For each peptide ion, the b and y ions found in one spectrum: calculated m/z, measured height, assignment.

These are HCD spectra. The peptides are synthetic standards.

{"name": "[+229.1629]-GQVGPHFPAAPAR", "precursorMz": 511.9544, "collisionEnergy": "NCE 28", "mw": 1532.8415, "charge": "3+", "ms2": {"175.119": [3, "y1"], "291.672": [9, "y6(2+)"], "343.209": [2, "y3"], "365.206": [3, "y7(2+)"], "403.230": [100, "b6(2+)"], "414.246": [3, "y4"], "415.250": [4, "b2"], "476.764": [33, "b7(2+)"], "482.262": [2, "y9(2+)"], "485.283": [5, "y5"], "514.319": [3, "b3"], "525.290": [1, "b8(2+)"], "560.809": [3, "b9(2+)"], "571.340": [16, "b4"], "582.336": [84, "y6"], "596.327": [4, "b10(2+)"], "668.393": [2, "b5"], "680.372": [1, "b12(2+)"], "729.404": [12, "y7"], "805.452": [4, "b6"], "866.463": [2, "y8"], "952.520": [1, "b7"]}}

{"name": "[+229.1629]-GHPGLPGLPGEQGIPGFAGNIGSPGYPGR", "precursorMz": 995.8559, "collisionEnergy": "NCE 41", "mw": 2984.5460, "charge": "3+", "ms2": {"175.119": [10, "y1"], "232.140": [1, "y2"], "261.155": [2, "b3(2+)"], "287.192": [16, "b1"], "289.666": [19, "b4(2+)"], "329.193": [28, "y3"], "346.208": [24, "b5(2+)"], "394.734": [2, "b6(2+)"], "423.245": [31, "b7(2+)"], "424.251": [100, "b2"], "479.787": [10, "b8(2+)"], "492.257": [4, "y4"], "521.303": [3, "b3"], "549.278": [3, "y5"], "556.824": [2, "b10(2+)"], "578.325": [28, "b4"], "621.346": [3, "b11(2+)"], "646.331": [26, "y6"], "685.375": [1, "b12(2+)"], "691.409": [61, "b5"], "713.886": [3, "b13(2+)"], "733.363": [5, "y7"], "788.462": [2, "b6"], "790.384": [23, "y8"], "845.483": [17, "b7"], "903.468": [7, "y9"], "958.567": [26, "b8"], "1017.511": [3, "y10"], "1074.533": [9, "y11"], "1112.641": [1, "b10"], "1145.570": [7, "y12"], "1241.684": [1, "b11"], "1292.638": [3, "y13"], "1349.660": [4, "y14"], "1426.764": [2, "b13"], "1446.712": [29, "y15"], "1616.818": [1, "y17"]}}

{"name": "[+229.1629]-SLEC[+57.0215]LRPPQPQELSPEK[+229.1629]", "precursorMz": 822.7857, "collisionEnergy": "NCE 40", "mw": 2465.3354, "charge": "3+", "ms2": {"253.163": [8, "y2(2+)"], "301.689": [4, "y3(2+)"], "317.202": [42, "b1"], "345.205": [4, "y4(2+)"], "376.276": [89, "y1"], "430.286": [24, "b2"], "494.776": [13, "b6(2+)"], "505.318": [12, "y2"], "559.329": [47, "b3"], "578.824": [3, "y8(2+)"], "591.829": [2, "b8(2+)"], "602.371": [100, "y3"], "642.854": [5, "y9(2+)"], "655.858": [14, "b9(2+)"], "689.403": [55, "y4"], "704.384": [5, "b10(2+)"], "719.360": [44, "b4"], "739.906": [18, "y11(2+)"], "768.414": [11, "b11(2+)"], "802.487": [24, "y5"], "817.957": [4, "y12(2+)"], "832.444": [28, "b5"], "832.935": [31, "b12(2+)"], "874.499": [5, "y13(2+)"], "889.477": [13, "b13(2+)"], "931.530": [12, "y6"], "932.993": [10, "b14(2+)"], "954.514": [12, "y14(2+)"], "981.519": [2, "b15(2+)"], "988.545": [16, "b6"], "1019.035": [5, "y15(2+)"], "1046.041": [5, "b16(2+)"], "1059.588": [5, "y7"], "1075.578": [7, "y16(2+)"], "1085.598": [2, "b7"], "1156.641": [69, "y8"], "1182.650": [3, "b8"], "1284.700": [4, "y9"], "1310.709": [9, "b9"], "1381.752": [4, "y10"], "1478.805": [13, "y11"], "1664.863": [7, "b12"], "1864.979": [2, "b14"]}}

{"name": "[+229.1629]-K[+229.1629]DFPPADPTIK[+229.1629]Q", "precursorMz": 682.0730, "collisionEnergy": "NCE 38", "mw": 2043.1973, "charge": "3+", "ms2": {"147.076": [11, "y1"], "294.218": [4, "b1(2+)"], "351.731": [100, "b2(2+)"], "408.263": [5, "y5(2+)"], "425.265": [31, "b3(2+)"], "473.792": [32, "b4(2+)"], "504.334": [23, "y2"], "522.318": [4, "b5(2+)"], "549.821": [2, "y8(2+)"], "557.837": [8, "b6(2+)"], "587.428": [5, "b1"], "598.348": [7, "y9(2+)"], "615.350": [43, "b7(2+)"], "617.418": [9, "y3"], "663.877": [1, "b8(2+)"], "702.455": [22, "b2"], "714.400": [3, "b9(2+)"], "718.466": [6, "y4"], "815.519": [44, "y5"], "849.523": [9, "b3"], "930.546": [4, "y6"], "1001.583": [3, "y7"], "1098.636": [6, "y8"], "1195.688": [3, "y9"], "1229.693": [4, "b7"], "1342.757": [1, "y10"]}}

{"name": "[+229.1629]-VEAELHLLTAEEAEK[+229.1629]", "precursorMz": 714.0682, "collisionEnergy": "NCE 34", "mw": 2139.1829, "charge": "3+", "ms2": {"329.239": [2, "b1"], "376.276": [17, "y1"], "454.756": [100, "b6(2+)"], "458.281": [2, "b2"], "505.318": [15, "y2"], "511.298": [47, "b7(2+)"], "529.318": [2, "b3"], "567.840": [16, "b8(2+)"], "576.355": [23, "y3"], "618.363": [7, "b9(2+)"], "653.882": [4, "b10(2+)"], "658.361": [22, "b4"], "705.398": [18, "y4"], "718.403": [6, "b11(2+)"], "771.445": [47, "b5"], "782.925": [4, "b12(2+)"], "818.443": [2, "b13(2+)"], "834.441": [18, "y5"], "905.478": [18, "y6"], "906.483": [12, "y14(2+)"], "908.504": [7, "b6"], "1006.525": [23, "y7"], "1021.588": [2, "b7"], "1119.609": [12, "y8"], "1232.694": [4, "y9"]}}

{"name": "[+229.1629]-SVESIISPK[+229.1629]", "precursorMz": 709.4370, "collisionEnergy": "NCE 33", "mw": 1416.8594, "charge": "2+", "ms2": {"317.202": [31, "b1"], "376.276": [15, "y1"], "416.271": [26, "b2"], "473.328": [100, "y2"], "545.313": [35, "b3"], "560.361": [61, "y3"], "632.345": [31, "b4"], "673.445": [37, "y4"], "745.429": [42, "b5"], "786.529": [7, "y5"], "858.513": [30, "b6"], "873.561": [13, "y6"], "945.545": [24, "b7"], "1002.603": [8, "y7"], "1101.672": [5, "y8"]}}

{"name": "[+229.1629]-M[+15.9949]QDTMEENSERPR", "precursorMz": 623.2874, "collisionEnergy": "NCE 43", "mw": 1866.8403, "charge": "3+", "ms2": {"175.119": [56, "y1"], "214.640": [54, "y3(2+)"], "272.172": [100, "y2"], "279.161": [7, "y4(2+)"], "322.677": [16, "y5(2+)"], "377.206": [10, "b1"], "379.699": [65, "y6(2+)"], "428.273": [19, "y3"], "444.220": [46, "y7(2+)"], "505.264": [6, "b2"], "508.741": [10, "y8(2+)"], "574.262": [49, "y9(2+)"], "620.291": [18, "b3"], "624.786": [72, "y10(2+)"], "644.347": [9, "y5"], "682.299": [10, "y11(2+)"], "721.339": [19, "b4"], "746.328": [13, "y12(2+)"], "758.390": [12, "y6"], "852.379": [10, "b5"], "887.433": [7, "y7"], "981.422": [9, "b6"], "1016.476": [6, "y8"], "1147.516": [3, "y9"], "1248.564": [3, "y10"]}}

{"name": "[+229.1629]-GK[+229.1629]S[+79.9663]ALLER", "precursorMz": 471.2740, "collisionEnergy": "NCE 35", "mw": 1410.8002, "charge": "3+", "ms2": {"175.119": [100, "y1"], "287.192": [4, "b1"], "304.162": [8, "y2"], "322.728": [14, "b2(2+)"], "406.228": [9, "b3(2+)"], "417.246": [14, "y3"], "441.746": [10, "b4(2+)"], "498.288": [35, "b5(2+)"], "530.330": [13, "y4"], "554.830": [17, "b6(2+)"], "601.367": [26, "y5"], "619.352": [20, "b7(2+)"]}}

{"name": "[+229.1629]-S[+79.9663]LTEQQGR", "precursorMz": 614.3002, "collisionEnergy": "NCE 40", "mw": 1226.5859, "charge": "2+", "ms2": {"175.119": [100, "y1"], "232.140": [31, "y2"], "360.199": [22, "y3"], "397.169": [41, "b1"], "488.258": [93, "y4"], "617.300": [36, "y5"], "718.348": [63, "y6"], "740.343": [13, "b4"], "831.432": [55, "y7"], "868.401": [12, "b5"]}}

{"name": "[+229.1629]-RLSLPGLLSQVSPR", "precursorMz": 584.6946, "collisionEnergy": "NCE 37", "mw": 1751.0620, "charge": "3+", "ms2": {"175.119": [10, "y1"], "193.639": [5, "b1(2+)"], "250.181": [1, "b2(2+)"], "272.172": [12, "y2"], "293.697": [16, "b3(2+)"], "337.185": [2, "y6(2+)"], "350.239": [11, "b4(2+)"], "359.204": [22, "y3"], "386.271": [2, "b1"], "398.766": [12, "b5(2+)"], "427.276": [41, "b6(2+)"], "458.272": [32, "y4"], "483.819": [61, "b7(2+)"], "527.306": [8, "y10(2+)"], "540.361": [39, "b8(2+)"], "583.877": [19, "b9(2+)"], "586.331": [24, "y5"], "647.906": [26, "b10(2+)"], "673.363": [100, "y6"], "697.440": [9, "b11(2+)"], "699.471": [16, "b4"], "740.956": [9, "b12(2+)"], "786.447": [44, "y7"], "789.482": [2, "b13(2+)"], "853.546": [24, "b6"], "899.531": [7, "y8"], "956.552": [18, "y9"], "966.630": [20, "b7"], "1053.605": [19, "y10"], "1079.714": [3, "b8"], "1166.746": [3, "b9"], "1253.721": [1, "y12"], "1294.804": [1, "b10"]}}

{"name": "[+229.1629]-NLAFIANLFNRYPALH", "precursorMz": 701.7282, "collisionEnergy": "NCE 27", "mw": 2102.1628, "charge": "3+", "ms2": {"156.077": [80, "y1"], "269.161": [10, "y2"], "340.198": [2, "y3"], "437.251": [10, "y4"], "457.297": [2, "b2"], "509.267": [1, "y8(2+)"], "528.334": [3, "b3"], "565.809": [3, "y9(2+)"], "600.314": [3, "y5"], "622.830": [3, "y10(2+)"], "658.349": [4, "y11(2+)"], "675.403": [12, "b4"], "752.435": [8, "b11(2+)"], "788.487": [5, "b5"], "833.967": [21, "b12(2+)"], "859.524": [3, "b6"], "870.458": [5, "y7"], "880.486": [1, "y15(2+)"], "882.493": [2, "b13(2+)"], "918.012": [45, "b14(2+)"], "973.567": [7, "b7"], "974.554": [100, "b15(2+)"], "1017.526": [9, "y8"], "1086.651": [1, "b8"], "1130.611": [3, "y9"], "1244.653": [2, "y10"], "1315.691": [1, "y11"]}}

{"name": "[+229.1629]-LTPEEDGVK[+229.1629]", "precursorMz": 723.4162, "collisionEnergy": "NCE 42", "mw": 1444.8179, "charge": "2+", "ms2": {"343.254": [100, "b1"], "376.276": [100, "y1"], "444.302": [65, "b2"], "475.344": [11, "y2"], "532.366": [86, "y3"], "541.355": [5, "b3"], "647.393": [15, "y4"], "670.397": [7, "b4"], "776.435": [13, "y5"], "905.478": [5, "y6"], "914.467": [18, "b6"], "971.488": [6, "b7"], "1002.531": [24, "y7"], "1103.578": [4, "y8"]}}

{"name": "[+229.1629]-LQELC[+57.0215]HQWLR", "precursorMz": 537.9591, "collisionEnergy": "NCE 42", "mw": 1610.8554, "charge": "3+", "ms2": {"175.119": [41, "y1"], "288.203": [11, "y2"], "343.254": [32, "b1"], "370.204": [12, "y5(2+)"], "450.219": [3, "y6(2+)"], "471.313": [56, "b2"], "474.282": [32, "y3"], "505.768": [3, "b6(2+)"], "569.797": [7, "b7(2+)"], "600.355": [100, "b3"], "602.341": [46, "y4"], "713.440": [30, "b4"], "739.400": [28, "y5"], "873.470": [17, "b5"], "899.430": [14, "y6"], "1010.529": [2, "b6"], "1012.515": [3, "y7"], "1141.557": [2, "y8"]}}

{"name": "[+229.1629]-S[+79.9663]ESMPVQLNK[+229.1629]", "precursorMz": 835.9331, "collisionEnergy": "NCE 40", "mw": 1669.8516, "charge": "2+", "ms2": {"376.276": [98, "y1"], "397.169": [28, "b1"], "490.319": [100, "y2"], "526.211": [7, "b2"], "603.403": [67, "y3"], "613.243": [6, "b3"], "731.461": [43, "y4"], "744.284": [7, "b4"], "830.530": [12, "y5"], "927.582": [82, "y6"], "1058.623": [16, "y7"], "1145.655": [10, "y8"]}}